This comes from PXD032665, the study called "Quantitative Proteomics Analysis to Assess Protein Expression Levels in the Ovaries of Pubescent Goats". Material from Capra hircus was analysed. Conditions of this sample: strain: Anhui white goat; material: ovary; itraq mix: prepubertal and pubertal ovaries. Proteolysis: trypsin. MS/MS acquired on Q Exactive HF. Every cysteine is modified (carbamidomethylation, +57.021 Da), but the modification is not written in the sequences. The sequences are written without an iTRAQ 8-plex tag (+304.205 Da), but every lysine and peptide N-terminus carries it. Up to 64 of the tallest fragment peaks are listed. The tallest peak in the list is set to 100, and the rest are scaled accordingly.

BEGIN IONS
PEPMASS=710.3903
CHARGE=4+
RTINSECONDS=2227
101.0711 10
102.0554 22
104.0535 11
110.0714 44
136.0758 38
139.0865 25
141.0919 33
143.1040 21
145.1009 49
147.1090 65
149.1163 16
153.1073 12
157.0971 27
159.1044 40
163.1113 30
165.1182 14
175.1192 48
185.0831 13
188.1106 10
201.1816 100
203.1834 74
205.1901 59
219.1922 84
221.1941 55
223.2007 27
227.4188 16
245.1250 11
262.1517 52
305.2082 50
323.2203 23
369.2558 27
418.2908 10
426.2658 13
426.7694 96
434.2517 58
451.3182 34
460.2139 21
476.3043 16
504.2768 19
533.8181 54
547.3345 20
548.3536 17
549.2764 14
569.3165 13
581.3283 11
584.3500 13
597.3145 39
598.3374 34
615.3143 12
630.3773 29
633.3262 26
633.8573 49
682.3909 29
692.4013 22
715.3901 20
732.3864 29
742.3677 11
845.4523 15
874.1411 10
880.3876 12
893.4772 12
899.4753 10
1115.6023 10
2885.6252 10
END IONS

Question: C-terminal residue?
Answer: R, that is, arginine.

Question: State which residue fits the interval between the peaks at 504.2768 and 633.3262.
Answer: The gap amounts to 129.0494; the matching residue is glutamate (E) at residue mass 129.0426.

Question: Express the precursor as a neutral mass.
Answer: The m/z less the proton mass (1.00728), all multiplied by 4, is 2837.532 Da.

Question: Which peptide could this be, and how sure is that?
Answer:
1) KDVDEAYMNKVELESR: 0.99

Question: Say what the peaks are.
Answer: 102.0554 imm E; 104.0535 imm M; 136.0758 imm Y; 175.1192 y1; 245.1250 y2-NH3; 262.1517 y2; 369.2558 b1++; 426.7694 b2++; 476.3043 b3++; 504.2768 y4; 533.8181 b4++; 598.3374 b5++; 615.3143 y5-H2O; 633.3262 y5; 633.8573 b6++; 715.3901 b7++; 732.3864 y6